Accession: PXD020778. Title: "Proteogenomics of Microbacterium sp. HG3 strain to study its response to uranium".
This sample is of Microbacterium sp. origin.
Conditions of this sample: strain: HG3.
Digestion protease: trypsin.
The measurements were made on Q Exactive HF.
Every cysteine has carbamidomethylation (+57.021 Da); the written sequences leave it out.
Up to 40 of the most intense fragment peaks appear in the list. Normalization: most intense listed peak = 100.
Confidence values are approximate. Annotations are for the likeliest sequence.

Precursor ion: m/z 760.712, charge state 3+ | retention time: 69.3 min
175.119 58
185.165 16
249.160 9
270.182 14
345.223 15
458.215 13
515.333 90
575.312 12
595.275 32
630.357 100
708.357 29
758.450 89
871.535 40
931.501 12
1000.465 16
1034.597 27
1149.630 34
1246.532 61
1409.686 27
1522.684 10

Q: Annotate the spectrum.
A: {"y1 +R": 175.12, "y3 +GL": 345.22, "y5 +GI": 515.33, "y6 +D": 630.36, "y7 +K": 758.45, "y8 +L": 871.54, "y9 +Y": 1034.60, "y10 +D": 1149.63, "y10^2": 575.31, "b3 +WRD": 458.22, "b4 +H": 595.28, "b5 +L": 708.36, "b7 +YE": 1000.47, "b9 +MD": 1246.53, "b11 +YL": 1522.68}

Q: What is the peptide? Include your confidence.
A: WRDHLYEMDYLKDGIGLR (0.95)